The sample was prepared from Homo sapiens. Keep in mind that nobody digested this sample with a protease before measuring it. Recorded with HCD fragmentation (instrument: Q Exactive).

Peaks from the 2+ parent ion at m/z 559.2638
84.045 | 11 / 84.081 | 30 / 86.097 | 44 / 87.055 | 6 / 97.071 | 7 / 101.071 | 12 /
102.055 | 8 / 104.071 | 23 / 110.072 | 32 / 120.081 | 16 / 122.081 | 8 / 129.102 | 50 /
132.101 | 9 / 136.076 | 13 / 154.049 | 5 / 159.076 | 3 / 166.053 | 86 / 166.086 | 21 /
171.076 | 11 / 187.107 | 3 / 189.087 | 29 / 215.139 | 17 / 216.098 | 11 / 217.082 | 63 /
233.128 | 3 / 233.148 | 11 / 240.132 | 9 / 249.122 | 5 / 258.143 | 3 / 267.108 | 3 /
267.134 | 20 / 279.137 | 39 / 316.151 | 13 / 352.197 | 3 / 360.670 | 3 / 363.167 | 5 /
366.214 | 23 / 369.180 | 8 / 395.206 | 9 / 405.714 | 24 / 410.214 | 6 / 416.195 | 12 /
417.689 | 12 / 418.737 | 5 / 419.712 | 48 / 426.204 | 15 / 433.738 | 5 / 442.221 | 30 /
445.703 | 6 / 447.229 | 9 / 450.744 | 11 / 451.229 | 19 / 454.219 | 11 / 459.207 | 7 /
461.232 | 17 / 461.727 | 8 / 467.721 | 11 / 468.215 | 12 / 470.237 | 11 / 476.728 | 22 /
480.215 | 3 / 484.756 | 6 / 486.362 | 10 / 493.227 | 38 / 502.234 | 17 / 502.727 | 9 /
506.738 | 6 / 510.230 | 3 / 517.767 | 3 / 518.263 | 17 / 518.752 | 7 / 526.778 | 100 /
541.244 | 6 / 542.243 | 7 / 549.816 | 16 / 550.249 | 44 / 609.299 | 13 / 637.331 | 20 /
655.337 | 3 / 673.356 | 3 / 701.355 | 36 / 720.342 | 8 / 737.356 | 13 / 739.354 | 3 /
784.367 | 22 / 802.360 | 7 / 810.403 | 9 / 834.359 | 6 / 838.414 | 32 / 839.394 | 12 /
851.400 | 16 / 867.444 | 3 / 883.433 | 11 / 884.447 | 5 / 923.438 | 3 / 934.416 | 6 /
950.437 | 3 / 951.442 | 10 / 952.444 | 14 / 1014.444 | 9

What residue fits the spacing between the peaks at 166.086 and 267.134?
The gap comes to 101.048. The residue that fits is threonine (T), residue mass 101.048.

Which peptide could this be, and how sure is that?
KEHDVQNTF
Match probability: 90%

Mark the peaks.
110.072 [immonium H], 84.081 [immonium K-NH3], 476.728 [b(8)^2+], 166.086 [y(1)], 267.134 [y(2)], 120.081 [immonium F], 851.400 [b(7)], 426.204 [b(7)^2+], 952.444 [b(8)], 737.356 [b(6)], 609.299 [b(5)], 101.071 [immonium Q], 468.215 [b(8)-NH3^2+], 417.689 [b(7)-NH3^2+], 467.721 [b(8)-H2O^2+], 84.045 [immonium E-H2O], 395.206 [b(3)], 240.132 [b(2)-H2O], 102.055 [immonium E], 369.180 [b(6)^2+], 87.055 [immonium N], 249.122 [y(2)-H2O], 363.167 [y(3)-H2O], 510.230 [b(4)], 360.670 [b(6)-NH3^2+], 258.143 [b(2)]

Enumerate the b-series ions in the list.
b2, b3, b4, b5, b6, b7 and b8.